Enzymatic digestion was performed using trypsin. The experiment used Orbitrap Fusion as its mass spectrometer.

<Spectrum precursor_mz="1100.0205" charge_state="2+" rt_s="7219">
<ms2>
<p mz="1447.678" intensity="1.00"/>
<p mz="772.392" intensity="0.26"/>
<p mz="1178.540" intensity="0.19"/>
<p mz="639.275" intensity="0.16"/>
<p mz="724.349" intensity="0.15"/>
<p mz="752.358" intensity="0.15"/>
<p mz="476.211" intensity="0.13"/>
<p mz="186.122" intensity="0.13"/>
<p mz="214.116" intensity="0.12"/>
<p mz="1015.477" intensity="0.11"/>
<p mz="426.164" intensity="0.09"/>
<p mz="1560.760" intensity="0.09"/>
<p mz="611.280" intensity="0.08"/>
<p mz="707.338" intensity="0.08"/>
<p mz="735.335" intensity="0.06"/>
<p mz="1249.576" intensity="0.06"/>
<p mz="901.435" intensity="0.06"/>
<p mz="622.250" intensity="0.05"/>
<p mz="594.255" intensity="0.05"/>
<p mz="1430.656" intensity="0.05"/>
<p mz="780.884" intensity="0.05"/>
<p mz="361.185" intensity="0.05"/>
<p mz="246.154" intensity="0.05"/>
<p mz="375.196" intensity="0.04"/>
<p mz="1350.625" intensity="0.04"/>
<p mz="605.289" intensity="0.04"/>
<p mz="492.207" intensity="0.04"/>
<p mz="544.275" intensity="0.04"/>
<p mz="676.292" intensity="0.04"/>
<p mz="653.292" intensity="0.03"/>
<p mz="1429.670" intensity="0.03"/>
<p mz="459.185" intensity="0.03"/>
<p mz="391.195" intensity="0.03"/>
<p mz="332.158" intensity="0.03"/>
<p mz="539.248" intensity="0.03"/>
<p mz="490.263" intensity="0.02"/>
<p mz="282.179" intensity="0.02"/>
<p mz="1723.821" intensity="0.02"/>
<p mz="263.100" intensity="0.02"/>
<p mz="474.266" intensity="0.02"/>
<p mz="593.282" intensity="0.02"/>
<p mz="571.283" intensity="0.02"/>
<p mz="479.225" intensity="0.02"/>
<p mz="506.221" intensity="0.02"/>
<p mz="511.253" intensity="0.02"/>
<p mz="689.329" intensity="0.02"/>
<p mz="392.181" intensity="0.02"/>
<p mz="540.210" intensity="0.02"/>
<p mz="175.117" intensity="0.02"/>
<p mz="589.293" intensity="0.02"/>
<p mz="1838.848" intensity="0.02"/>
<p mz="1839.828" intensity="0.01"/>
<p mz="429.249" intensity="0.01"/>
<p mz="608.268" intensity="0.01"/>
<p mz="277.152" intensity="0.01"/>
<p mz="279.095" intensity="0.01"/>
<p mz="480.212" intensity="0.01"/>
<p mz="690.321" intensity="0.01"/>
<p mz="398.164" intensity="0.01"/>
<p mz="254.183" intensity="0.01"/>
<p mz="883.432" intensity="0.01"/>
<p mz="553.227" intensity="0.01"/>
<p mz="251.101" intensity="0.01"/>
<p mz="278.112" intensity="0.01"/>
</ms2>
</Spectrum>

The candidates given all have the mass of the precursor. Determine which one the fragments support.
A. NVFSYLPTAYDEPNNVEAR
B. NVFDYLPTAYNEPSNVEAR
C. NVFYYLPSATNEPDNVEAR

The answer is B, NVFDYLPTAYNEPSNVEAR.

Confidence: 99%
Interpreted peaks: 175.117: y1; 186.122: a2; 214.116: b2; 246.154: y2; 251.101: internal-DY-CO; 263.100: internal-FD; 277.152: internal-YL; 278.112: internal-YN; 279.095: internal-DY; 361.185: b3; 375.196: y3; 392.181: internal-DYL; 426.164: internal-FDY; 459.185: b4-NH3; 474.266: y4; 476.211: b4; 539.248: internal-FDYL; 571.283: y5-NH3; 611.280: a5; 622.250: b5-NH3; 639.275: b5; 676.292: internal-PTAYNE; 735.335: b6-NH3; 752.358: b6; 772.392: y7; 780.884: y14++; 883.432: y8-H2O; 901.435: y8; 1015.477: y9; 1178.540: y10; 1249.576: y11; 1350.625: y12; 1429.670: y13-H2O; 1430.656: y13-NH3; 1447.678: y13; 1560.760: y14; 1723.821: y15; 1838.848: y16